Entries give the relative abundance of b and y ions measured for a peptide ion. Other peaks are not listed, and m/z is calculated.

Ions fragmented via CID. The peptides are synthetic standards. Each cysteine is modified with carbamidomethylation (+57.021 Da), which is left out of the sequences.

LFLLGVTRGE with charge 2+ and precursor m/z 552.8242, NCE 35
205.082 <60> (y2+)
261.160 <250> (b2+)
361.183 <120> (y3+)
374.244 <490> (b3+)
422.748 <140> (y8++)
450.787 <110> (b8++)
462.231 <370> (y4+)
479.298 <50> (b9++)
487.328 <330> (b4+)
496.282 <50> (y9++)
544.349 <190> (b5+)
561.299 <160> (y5+)
618.321 <999> (y6+)
643.418 <230> (b6+)
731.405 <390> (y7+)
744.465 <70> (b7+)
844.489 <350> (y8+)
900.567 <230> (b8+)
957.588 <50> (b9+)
991.557 <20> (y9+)

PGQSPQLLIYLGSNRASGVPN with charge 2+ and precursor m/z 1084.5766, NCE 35
370.172 <30> (b4+)
595.283 <40> (b6+)
674.354 <10> (y13++)
700.374 <20> (y7+)
708.367 <70> (b7+)
787.438 <20> (y15++)
812.944 <40> (b15++)
814.417 <50> (y8+)
821.452 <120> (b8+)
848.462 <60> (b16++)
891.979 <110> (b17++)
899.994 <30> (y17++)
901.449 <70> (y9+)
920.489 <70> (b18++)
934.536 <220> (b9+)
943.510 <30> (y18++)
958.470 <250> (y10+)
970.023 <999> (b19++)
1007.539 <20> (y19++)
1018.550 <170> (b20++)
1036.050 <70> (y20++)
1071.554 <50> (y11+)
1097.599 <60> (b10+)
1210.683 <120> (b11+)
1234.617 <350> (y12+)
1267.704 <20> (b12+)
1347.702 <160> (y13+)
1354.737 <10> (b13+)
1460.786 <100> (y14+)
1468.779 <10> (b14+)
1573.870 <40> (y15+)
1624.881 <20> (b15+)
1695.918 <30> (b16+)
1782.950 <60> (b17+)
1798.981 <70> (y17+)
1886.013 <20> (y18+)
1939.040 <60> (b19+)

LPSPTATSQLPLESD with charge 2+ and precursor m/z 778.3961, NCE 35
221.077 <10> (y2+)
350.119 <30> (y3+)
496.277 <20> (b5+)
560.256 <749> (y5+)
567.314 <60> (b6+)
668.361 <350> (b7+)
673.340 <210> (y6+)
755.393 <70> (b8+)
801.399 <20> (y7+)
883.452 <210> (b9+)
888.431 <100> (y8+)
989.479 <60> (y9+)
996.536 <999> (b10+)
1060.516 <20> (y10+)
1093.589 <10> (b11+)
1206.673 <110> (b12+)
1335.715 <160> (b13+)

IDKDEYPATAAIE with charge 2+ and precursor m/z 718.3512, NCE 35
261.145 <80> (y2+)
332.182 <20> (y3+)
357.213 <30> (b3+)
403.219 <30> (y4+)
472.240 <20> (b4+)
504.266 <30> (y5+)
552.764 <50> (b10++)
575.304 <40> (y6+)
588.283 <390> (b11++)
601.283 <120> (b5+)
604.296 <10> (y11++)
644.825 <490> (b12++)
672.356 <799> (y7+)
764.346 <999> (b6+)
835.420 <140> (y8+)
861.399 <40> (b7+)
932.436 <100> (b8+)
964.462 <10> (y9+)
1033.484 <110> (b9+)
1079.489 <20> (y10+)
1104.521 <140> (b10+)
1175.558 <360> (b11+)
1207.584 <20> (y11+)
1288.642 <50> (b12+)

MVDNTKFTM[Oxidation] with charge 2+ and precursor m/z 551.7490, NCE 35
166.053 <99> (y1+)
231.116 <198> (b2+)
267.101 <66> (y2+)
322.160 <22> (y5++)
346.143 <66> (b3+)
414.169 <110> (y3+)
418.702 <22> (b7++)
436.695 <33> (y7++)
460.186 <132> (b4+)
469.226 <110> (b8++)
486.229 <220> (y8++)
542.264 <999> (y4+)
561.234 <44> (b5+)
643.312 <121> (y5+)
689.329 <44> (b6+)
757.355 <99> (y6+)
836.397 <55> (b7+)
872.382 <692> (y7+)
937.445 <176> (b8+)
971.450 <77> (y8+)

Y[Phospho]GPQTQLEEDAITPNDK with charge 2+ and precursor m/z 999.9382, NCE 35
376.183 <40> (y3+)
398.111 <10> (b3+)
437.219 <10> (y8++)
473.235 <699> (y4+)
526.170 <60> (b4+)
574.283 <999> (y5+)
627.217 <30> (b5+)
687.367 <130> (y6+)
737.357 <90> (y13++)
755.276 <120> (b6+)
758.404 <180> (y7+)
801.386 <10> (y14++)
849.913 <529> (y15++)
868.360 <160> (b7+)
873.431 <160> (y8+)
878.423 <50> (y16++)
1126.445 <100> (b9+)
1131.516 <270> (y10+)
1241.472 <160> (b10+)
1244.600 <290> (y11+)
1312.509 <130> (b11+)
1372.659 <130> (y12+)
1425.593 <829> (b12+)
1473.707 <160> (y13+)
1526.641 <430> (b13+)
1601.765 <10> (y14+)
1737.737 <10> (b15+)
1852.764 <40> (b16+)

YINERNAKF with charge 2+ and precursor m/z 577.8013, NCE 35
277.155 <258> (b2+)
294.181 <118> (y2+)
365.218 <32> (y3+)
391.198 <64> (b3+)
395.696 <21> (b6++)
431.214 <64> (b7++)
439.728 <279> (y7++)
479.261 <43> (y4+)
495.262 <644> (b8++)
496.270 <140> (y8++)
520.240 <54> (b4+)
635.362 <140> (y5+)
676.341 <54> (b5+)
764.405 <64> (y6+)
790.384 <118> (b6+)
861.421 <999> (b7+)
878.448 <516> (y7+)
989.516 <75> (b8+)
991.532 <21> (y8+)

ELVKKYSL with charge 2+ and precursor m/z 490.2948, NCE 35
219.134 <300> (y2+)
243.134 <180> (b2+)
319.697 <60> (y5++)
342.202 <60> (b3+)
369.231 <270> (y6++)
381.231 <90> (b6++)
382.197 <100> (y3+)
424.747 <999> (b7++)
425.773 <440> (y7++)
470.297 <40> (b4+)
510.292 <180> (y4+)
598.392 <30> (b5+)
638.387 <310> (y5+)
737.456 <400> (y6+)
761.456 <70> (b6+)
848.488 <100> (b7+)
850.540 <50> (y7+)

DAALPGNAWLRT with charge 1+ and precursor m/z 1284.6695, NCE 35
639.310 <20> (b7+)
646.367 <20> (y5+)
896.426 <10> (b9+)
914.484 <70> (y8+)
1027.568 <30> (y9+)
1098.605 <30> (y10+)
1165.611 <110> (b11+)
1169.643 <999> (y11+)

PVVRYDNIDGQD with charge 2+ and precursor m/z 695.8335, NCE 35
262.103 <20> (y2+)
319.125 <80> (y3+)
434.152 <90> (y4+)
452.298 <90> (b4+)
479.261 <20> (b8++)
536.775 <330> (b9++)
547.236 <90> (y5+)
548.239 <60> (y9++)
565.285 <180> (b10++)
597.773 <20> (y10++)
615.361 <200> (b5+)
629.315 <999> (b11++)
647.307 <150> (y11++)
661.279 <200> (y6+)
730.388 <240> (b6+)
776.306 <30> (y7+)
844.431 <150> (b7+)
957.515 <669> (b8+)
1072.542 <370> (b9+)
1129.564 <90> (b10+)
1194.539 <50> (y10+)
1257.622 <20> (b11+)

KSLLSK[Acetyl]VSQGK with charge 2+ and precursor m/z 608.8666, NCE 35
204.134 <100> (y2+)
216.134 <50> (b2+)
265.171 <20> (b5++)
329.218 <70> (b3+)
332.193 <50> (y3+)
344.703 <20> (y6++)
399.758 <30> (b7++)
419.225 <470> (y4+)
442.302 <170> (b4+)
443.274 <30> (b8++)
444.761 <30> (y8++)
501.303 <70> (y9++)
507.303 <50> (b9++)
518.293 <430> (y5+)
529.334 <80> (b5+)
535.814 <70> (b10++)
544.819 <60> (y10++)
688.399 <370> (y6+)
699.440 <190> (b6+)
775.431 <919> (y7+)
798.508 <420> (b7+)
885.540 <160> (b8+)
888.515 <450> (y8+)
1001.599 <320> (y9+)
1013.599 <270> (b9+)
1070.620 <270> (b10+)
1088.631 <999> (y10+)

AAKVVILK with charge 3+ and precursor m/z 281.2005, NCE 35
130.602 <50> (y2++)
143.081 <100> (b2+)
147.113 <83> (y1+)
187.144 <300> (y3++)
235.160 <350> (b5++)
236.678 <100> (y4++)
260.197 <716> (y2+)
271.176 <33> (b3+)
291.702 <233> (b6++)
350.260 <433> (y6++)
370.245 <183> (b4+)
373.281 <999> (y3+)
385.779 <982> (y7++)
469.313 <400> (b5+)
472.349 <33> (y4+)

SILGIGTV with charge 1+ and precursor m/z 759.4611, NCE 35
276.155 <20> (y3+)
314.207 <50> (b3+)
371.229 <320> (b4+)
389.239 <180> (y4+)
446.261 <579> (y5+)
484.313 <649> (b5+)
541.334 <480> (b6+)
559.345 <999> (y6+)
642.382 <669> (b7+)

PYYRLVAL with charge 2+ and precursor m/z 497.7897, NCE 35
203.139 <200> (y2+)
261.123 <170> (b2+)
290.648 <40> (b4++)
302.207 <20> (y3+)
347.190 <150> (b5++)
367.732 <30> (y6++)
396.724 <699> (b6++)
415.292 <20> (y4+)
424.187 <270> (b3+)
432.242 <999> (b7++)
449.263 <20> (y7++)
571.393 <80> (y5+)
580.288 <80> (b4+)
693.372 <150> (b5+)
734.456 <829> (y6+)
792.440 <689> (b6+)
863.477 <370> (b7+)
897.519 <230> (y7+)